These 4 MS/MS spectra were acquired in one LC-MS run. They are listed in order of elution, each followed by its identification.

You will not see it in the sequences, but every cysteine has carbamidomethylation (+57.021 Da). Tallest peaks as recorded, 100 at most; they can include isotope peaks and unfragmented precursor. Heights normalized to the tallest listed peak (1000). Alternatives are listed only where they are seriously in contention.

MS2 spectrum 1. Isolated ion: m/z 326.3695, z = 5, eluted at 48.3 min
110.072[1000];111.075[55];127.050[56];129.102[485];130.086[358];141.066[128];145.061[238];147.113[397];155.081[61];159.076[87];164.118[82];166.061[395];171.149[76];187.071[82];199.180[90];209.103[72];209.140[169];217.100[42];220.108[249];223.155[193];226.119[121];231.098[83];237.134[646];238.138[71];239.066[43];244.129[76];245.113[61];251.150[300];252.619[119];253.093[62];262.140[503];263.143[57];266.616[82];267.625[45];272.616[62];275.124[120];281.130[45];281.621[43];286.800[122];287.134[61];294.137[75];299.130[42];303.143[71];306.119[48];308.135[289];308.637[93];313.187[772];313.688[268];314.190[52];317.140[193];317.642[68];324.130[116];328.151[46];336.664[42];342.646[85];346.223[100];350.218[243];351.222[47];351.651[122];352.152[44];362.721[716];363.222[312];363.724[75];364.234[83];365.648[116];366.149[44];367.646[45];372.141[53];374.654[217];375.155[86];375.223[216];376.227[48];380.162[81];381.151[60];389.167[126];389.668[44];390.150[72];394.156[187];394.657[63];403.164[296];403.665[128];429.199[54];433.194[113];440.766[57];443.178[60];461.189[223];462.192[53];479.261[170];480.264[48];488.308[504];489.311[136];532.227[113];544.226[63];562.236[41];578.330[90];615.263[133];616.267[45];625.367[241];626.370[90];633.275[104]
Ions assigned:
ion	m/z
y1 +K	147.11
y2 +D	262.14
y3 +I	375.22
y4 +L	488.31
y5 +H	625.37
y5^2+	313.19
y6^2+ +V	362.72
y8^2+ +GV	440.77
b2 +AD	187.07
b3 +H	324.13
b4 +H	461.19
b4^2+	231.10
b5 +A	532.23
b5^2+	266.62
b6 +T	633.28
b6^2+	317.14
b7^2+ +N(deam)	374.65
b8^2+ +G	403.16
y1-H2O	129.10
y1-NH3	130.09
y2-H2O	244.13
y2-NH3	245.11
b3-H2O	306.12
b4-H2O	443.18
b6-H2O	615.26
b6-H2O^2+	308.14
b7-H2O^2+	365.65
b8-H2O^2+	394.16
a2	159.08
a4	433.19
int(HA)	209.10
int(VH-CO)	209.14
int(HL-CO)	223.16
int(VH)	237.13
int(HL)	251.15
int(DH)	253.09
int(HH)	275.12
int(VHL)	350.22
int(HLI)	364.23
int(DHH)	390.15
int(HLID)	479.26
immonium H	110.07
immonium H iso1	111.08
int(VH) iso1	238.14
y2 iso1	263.14
b6-H2O^2+ iso1	308.64
y5^2+ iso1	313.69
y5^2+ iso2	314.19
b6^2+ iso1	317.64
int(VHL) iso1	351.22
y6^2+ iso1	363.22
y6^2+ iso2	363.72
b7-H2O^2+ iso1	366.15
b7^2+ iso1	375.16
y3 iso1	376.23
b8-H2O^2+ iso1	394.66
b8^2+ iso1	403.67
b4 iso1	462.19
int(HLID) iso1	480.26
y4 iso1	489.31
b6-H2O iso1	616.27
y5 iso1	626.37
Possible sequences:
- ADHHATN(deam)GVVHLIDK - confident

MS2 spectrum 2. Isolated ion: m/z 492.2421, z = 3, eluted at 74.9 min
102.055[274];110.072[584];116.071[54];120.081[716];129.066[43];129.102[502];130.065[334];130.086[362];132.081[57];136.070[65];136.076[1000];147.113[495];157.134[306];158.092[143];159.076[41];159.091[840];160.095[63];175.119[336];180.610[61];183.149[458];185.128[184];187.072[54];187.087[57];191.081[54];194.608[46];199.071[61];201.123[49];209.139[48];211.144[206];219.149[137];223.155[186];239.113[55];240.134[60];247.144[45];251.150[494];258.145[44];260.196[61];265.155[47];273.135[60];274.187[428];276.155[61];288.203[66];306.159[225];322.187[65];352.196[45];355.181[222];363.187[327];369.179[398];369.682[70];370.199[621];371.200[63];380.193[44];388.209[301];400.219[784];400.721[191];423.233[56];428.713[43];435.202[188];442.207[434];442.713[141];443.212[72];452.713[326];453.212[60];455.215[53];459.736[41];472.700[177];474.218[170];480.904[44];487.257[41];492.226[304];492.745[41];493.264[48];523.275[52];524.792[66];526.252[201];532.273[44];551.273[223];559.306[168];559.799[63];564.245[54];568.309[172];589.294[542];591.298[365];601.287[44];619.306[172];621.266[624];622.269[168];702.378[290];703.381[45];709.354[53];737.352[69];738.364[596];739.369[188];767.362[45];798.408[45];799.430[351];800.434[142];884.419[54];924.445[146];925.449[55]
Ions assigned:
ion	m/z
y1 +K	147.11
y2 +Q(deam)	276.16
y3 +S	363.19
y5 +VE	591.30
y6 +F	738.36
y7 +W	924.45
b2 +HL	251.15
b3 +H	388.21
b3^2+	194.61
b4 +Y	551.27
b5 +W	737.35
b5^2+	369.18
b6 +F	884.42
y1-H2O	129.10
y1-NH3	130.09
y2-H2O	258.15
y4-H2O	474.22
b3-H2O	370.20
a2	223.16
a4	523.28
a5	709.35
int(FV-CO)	219.15
int(FV)	247.14
immonium E	102.06
immonium H	110.07
immonium F	120.08
immonium Y	136.08
immonium W	159.09
immonium W iso1	160.10
b5^2+ iso1	369.68
b3-H2O iso1	371.20
y6 iso1	739.37
y7 iso1	925.45
Possible sequences:
- HLHYWFVESQ(deam)K - confident

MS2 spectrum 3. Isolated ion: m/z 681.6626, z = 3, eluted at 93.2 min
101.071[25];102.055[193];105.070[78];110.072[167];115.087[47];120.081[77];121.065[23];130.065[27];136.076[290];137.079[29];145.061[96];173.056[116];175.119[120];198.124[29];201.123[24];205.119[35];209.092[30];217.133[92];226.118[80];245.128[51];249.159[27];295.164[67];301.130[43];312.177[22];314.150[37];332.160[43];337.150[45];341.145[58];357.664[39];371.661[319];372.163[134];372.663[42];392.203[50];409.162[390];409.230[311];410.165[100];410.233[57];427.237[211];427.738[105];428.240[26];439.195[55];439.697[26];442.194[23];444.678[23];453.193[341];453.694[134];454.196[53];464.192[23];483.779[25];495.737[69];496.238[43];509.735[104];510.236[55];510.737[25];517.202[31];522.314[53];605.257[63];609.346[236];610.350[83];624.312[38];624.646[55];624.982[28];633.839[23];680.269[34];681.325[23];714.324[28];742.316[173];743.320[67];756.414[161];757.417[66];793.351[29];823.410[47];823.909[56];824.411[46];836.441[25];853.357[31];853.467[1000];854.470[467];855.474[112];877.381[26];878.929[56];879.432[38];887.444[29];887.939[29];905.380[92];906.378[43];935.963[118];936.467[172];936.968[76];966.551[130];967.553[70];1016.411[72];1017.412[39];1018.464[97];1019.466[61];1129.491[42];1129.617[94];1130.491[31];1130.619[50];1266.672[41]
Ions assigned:
ion	m/z
y1 +R	175.12
y2 +H	312.18
y3 +P	409.23
y3^2+	205.12
y4 +L	522.31
y5 +S	609.35
y6 +F	756.41
y7 +P	853.47
y7^2+	427.24
y8 +L	966.55
y8^2+	483.78
y9 +Y	1129.62
y10 +H	1266.67
y10^2+	633.84
y13^2+ +DTY	823.41
y14^2+ +Q	887.44
y15^2+ +P	935.96
y15^3+	624.31
b1 +(carb)-E	173.06
y3-NH3	392.20
y7-NH3	836.44
y14-NH3^2+	878.93
a1	145.06
int(PQ-CO)	198.12
int(SL)	201.12
int(PF-CO)	217.13
int(PQ)	226.12
int(PF)	245.13
int(YH)	301.13
int(PFS-H2O)	314.15
int(PFS)	332.16
int(PQD)	341.15
int(PQDT)	442.19
int(YHY)	464.19
int(DTYH)	517.20
int(PQDTY)	605.26
int(PQDTYH)	742.32
immonium Q	101.07
immonium E	102.06
immonium H	110.07
immonium F	120.08
immonium Y	136.08
immonium Y iso1	137.08
y3 iso1	410.23
y7^2+ iso1	427.74
y7^2+ iso2	428.24
y5 iso1	610.35
y15^3+ iso1	624.65
y15^3+ iso2	624.98
int(PQDTYH) iso1	743.32
y6 iso1	757.42
y13^2+ iso1	823.91
y13^2+ iso2	824.41
y7 iso1	854.47
y7 iso2	855.47
y14-NH3^2+ iso1	879.43
y14^2+ iso1	887.94
y15^2+ iso1	936.47
y15^2+ iso2	936.97
y8 iso1	967.55
y9 iso1	1130.62
Possible sequences:
- (carb)-EPQDTYHYLPFSLPHR - confident

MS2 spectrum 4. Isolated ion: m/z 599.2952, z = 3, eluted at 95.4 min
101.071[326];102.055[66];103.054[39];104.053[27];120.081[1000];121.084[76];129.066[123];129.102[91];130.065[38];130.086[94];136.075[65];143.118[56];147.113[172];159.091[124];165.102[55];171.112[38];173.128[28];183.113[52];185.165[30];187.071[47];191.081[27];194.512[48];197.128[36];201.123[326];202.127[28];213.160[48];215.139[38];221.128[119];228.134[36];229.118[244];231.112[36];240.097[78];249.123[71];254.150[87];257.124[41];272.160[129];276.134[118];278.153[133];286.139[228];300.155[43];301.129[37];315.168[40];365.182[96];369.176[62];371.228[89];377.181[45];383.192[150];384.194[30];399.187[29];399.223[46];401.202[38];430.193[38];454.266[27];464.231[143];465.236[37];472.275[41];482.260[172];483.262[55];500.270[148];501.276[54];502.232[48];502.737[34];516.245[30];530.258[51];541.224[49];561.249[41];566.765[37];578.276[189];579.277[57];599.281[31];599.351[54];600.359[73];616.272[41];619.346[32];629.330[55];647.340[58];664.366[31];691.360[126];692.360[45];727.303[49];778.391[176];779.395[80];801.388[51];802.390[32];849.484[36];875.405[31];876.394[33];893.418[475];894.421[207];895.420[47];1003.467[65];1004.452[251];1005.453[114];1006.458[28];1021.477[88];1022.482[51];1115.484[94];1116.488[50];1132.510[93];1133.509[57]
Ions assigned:
ion	m/z
y1 +K	147.11
y2 +M	278.15
y3 +W	464.23
y4 +N	578.28
y5 +L	691.36
y6 +S	778.39
y7 +N(deam)	893.42
y8 +Q	1021.48
b2 +VE	229.12
b3 +G	286.14
b4 +L	399.22
b5 +T	500.27
b6 +F	647.34
y1-H2O	129.10
y1-NH3	130.09
y4-NH3	561.25
y7-H2O	875.41
y7-NH3	876.39
y8-H2O	1003.47
y8-NH3	1004.45
y8-H2O^2+	502.23
y9-NH3	1132.51
b5-H2O	482.26
b6-H2O	629.33
a2	201.12
a4	371.23
a5	472.28
a6	619.35
int(GL-CO)	143.12
int(GL)	171.11
int(EG)	187.07
int(LT-H2O)	197.13
int(LT)	215.14
int(TF-CO)	221.13
int(LN)	228.13
int(TF-H2O)	231.11
int(TF)	249.12
int(GLT-H2O)	254.15
int(QQ)	257.12
int(GLT)	272.16
int(FQ)	276.13
int(EGL)	300.16
int(NW)	301.13
int(SLN)	315.17
int(TFQ)	377.18
int(EGLT)	401.20
int(N(deam)SLN)	430.19
immonium Q	101.07
immonium E	102.06
immonium M	104.05
immonium F	120.08
immonium W	159.09
immonium F iso1	121.08
a2 iso1	202.13
y3 iso1	465.24
b5-H2O iso1	483.26
b5 iso1	501.28
y8-H2O^2+ iso1	502.74
y4 iso1	579.28
y5 iso1	692.36
y6 iso1	779.40
y7 iso1	894.42
y7 iso2	895.42
y8-NH3 iso1	1005.45
y8-NH3 iso2	1006.46
y8 iso1	1022.48
y9-NH3 iso1	1133.51
Possible sequences:
- VEGLTFQQN(deam)SLNWMK - confident

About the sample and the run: Source organism: Homo sapiens. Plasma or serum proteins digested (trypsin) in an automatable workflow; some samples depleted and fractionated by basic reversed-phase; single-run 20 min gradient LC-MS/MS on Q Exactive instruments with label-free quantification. Enzyme: trypsin. Peptide fragmentation: HCD.